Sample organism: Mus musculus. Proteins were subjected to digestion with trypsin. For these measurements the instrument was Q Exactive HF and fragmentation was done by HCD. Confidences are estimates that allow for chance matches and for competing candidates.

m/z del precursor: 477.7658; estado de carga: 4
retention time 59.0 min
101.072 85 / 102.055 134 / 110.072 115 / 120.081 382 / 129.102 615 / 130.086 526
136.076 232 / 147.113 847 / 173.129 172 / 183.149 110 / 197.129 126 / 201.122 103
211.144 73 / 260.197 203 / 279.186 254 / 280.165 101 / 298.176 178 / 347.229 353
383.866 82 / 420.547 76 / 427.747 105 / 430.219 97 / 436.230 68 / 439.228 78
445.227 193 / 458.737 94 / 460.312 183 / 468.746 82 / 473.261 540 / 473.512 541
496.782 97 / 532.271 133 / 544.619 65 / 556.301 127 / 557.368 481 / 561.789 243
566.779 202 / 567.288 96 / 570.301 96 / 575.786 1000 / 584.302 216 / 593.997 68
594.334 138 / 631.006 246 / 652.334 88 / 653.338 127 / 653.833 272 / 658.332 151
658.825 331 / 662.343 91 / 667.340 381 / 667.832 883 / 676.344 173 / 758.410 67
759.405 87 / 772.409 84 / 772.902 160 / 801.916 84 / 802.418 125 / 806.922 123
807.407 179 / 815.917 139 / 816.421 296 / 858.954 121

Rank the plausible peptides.
QIERYSRFSPSPLSIK
Match confidence: 0.99
Runners-up: none close

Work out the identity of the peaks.
a1 101.072 | immonium E 102.055 | immonium F 120.081 | y1-H2O 129.102 | y1-NH3 130.086 | immonium Y 136.076 | y1 147.113 | internal LS-CO 173.129 | internal PL-CO 183.149 | internal LS 201.122 | internal PL 211.144 | y2 260.197 | y5(2+) 279.186 | internal SPL-H2O 280.165 | internal SPL 298.176 | y3 347.229 | b7-NH3(2+) 458.737 | y4 460.312 | precursor-H2O(4+) 473.261 | precursor-NH3(4+) 473.512 | b8-NH3(2+) 532.271 | y14(3+) 556.301 | y5 557.368 | b9-NH3(2+) 575.786 | b9(2+) 584.302 | y15(3+) 593.997 | y15(3+)+i 594.334 | b11-H2O(2+) 667.340 | b11-NH3(2+) 667.832 | b11(2+) 676.344 | b13-H2O(2+) 772.409 | b13-NH3(2+) 772.902 | b14-H2O(2+) 815.917